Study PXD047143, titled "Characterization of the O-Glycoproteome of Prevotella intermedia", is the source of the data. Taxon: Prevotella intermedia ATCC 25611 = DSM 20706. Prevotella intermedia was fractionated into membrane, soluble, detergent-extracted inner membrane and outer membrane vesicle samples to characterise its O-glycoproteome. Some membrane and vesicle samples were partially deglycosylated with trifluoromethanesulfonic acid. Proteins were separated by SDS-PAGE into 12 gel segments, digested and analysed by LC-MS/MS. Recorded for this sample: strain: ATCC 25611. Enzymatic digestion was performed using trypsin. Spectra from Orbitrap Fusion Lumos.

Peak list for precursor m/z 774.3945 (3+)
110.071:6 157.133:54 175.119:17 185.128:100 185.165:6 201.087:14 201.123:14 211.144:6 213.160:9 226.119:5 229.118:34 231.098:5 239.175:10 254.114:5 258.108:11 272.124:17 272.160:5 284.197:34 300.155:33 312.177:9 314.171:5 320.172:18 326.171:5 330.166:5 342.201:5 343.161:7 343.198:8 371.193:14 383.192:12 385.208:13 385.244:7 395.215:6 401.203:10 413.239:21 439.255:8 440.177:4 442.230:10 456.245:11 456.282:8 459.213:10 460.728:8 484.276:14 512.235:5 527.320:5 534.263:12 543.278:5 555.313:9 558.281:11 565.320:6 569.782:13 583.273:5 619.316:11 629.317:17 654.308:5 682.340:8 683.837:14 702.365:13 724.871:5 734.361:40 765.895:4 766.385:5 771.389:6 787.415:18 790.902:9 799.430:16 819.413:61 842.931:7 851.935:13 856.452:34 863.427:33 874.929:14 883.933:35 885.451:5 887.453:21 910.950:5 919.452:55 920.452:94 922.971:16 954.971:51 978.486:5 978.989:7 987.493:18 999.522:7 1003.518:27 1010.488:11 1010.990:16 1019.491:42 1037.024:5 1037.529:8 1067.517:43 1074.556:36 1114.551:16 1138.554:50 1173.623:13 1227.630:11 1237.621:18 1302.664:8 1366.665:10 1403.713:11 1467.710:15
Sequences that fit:
  ALVEAAEGLTEVAFGPHAVM(ox)HR, probability 0.98
Modifications: oxidation on M20
Theoretical neutral mass: 2320.1634 Da
Mass error: -0.7 ppm
Matched intensity: 85%
Cleavages seen: 19 of 21
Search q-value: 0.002
Precursor neutral mass: 2320.162 Da
Residues the ladder does not order: A1-L2, P16-H17
Matched peaks: imm(H) at 110.071, a2 at 157.133, y1 at 175.119, b2 at 185.128, int. LV-CO at 185.165, int. EA at 201.087, int. VE-CO at 201.123, int. LV at 213.160, int. VE at 229.118, int. TE at 231.098, int. EAA-H2O at 254.114, int. AEG at 258.108, int. EAA at 272.124, int. GLT at 272.160, b3 at 284.197, int. VEA at 300.155, y2 at 312.177, int. TEV at 330.166, int. LVE at 342.201, int. VEAA at 371.193, a4 at 385.244, y3-CH4SO at 395.215, int. EGLT at 401.203, b4 at 413.239, a5 at 456.282, y3 at 459.213, y8^2+ at 460.728, b5 at 484.276, a6 at 527.320, y9^2+ at 534.263, b6 at 555.313, y4 at 558.281, y5-CH4SO at 565.320, y10^2+ at 569.782, y11^2+ at 619.316, y5 at 629.317, y12^2+ at 683.837, y13-CH4SO^2+ at 702.365, y13^2+ at 734.361, y15-CH4SO^2+ at 787.415, y14^2+ at 790.902, y7-CH4SO at 799.430, y15^2+ at 819.413, y16-CH4SO^2+ at 851.935, y8-CH4SO at 856.452, y7 at 863.427, y16-H2O^2+ at 874.929, y16^2+ at 883.933, y17-CH4SO^2+ at 887.453, y17^2+ at 919.452, y8 at 920.452, b19-H2O^2+ at 922.971, y18^2+ at 954.971, y19-CH4SO^2+ at 987.493, y9-CH4SO at 1003.518, y19-H2O^2+ at 1010.488, y19-H2O^2+ iso1 at 1010.990, y19^2+ at 1019.491, y9 at 1067.517, y10-CH4SO at 1074.556, y10 at 1138.554, y11-CH4SO at 1173.623, y11 at 1237.621, y12-CH4SO at 1302.664, y12 at 1366.665, y13-CH4SO at 1403.713, y13 at 1467.710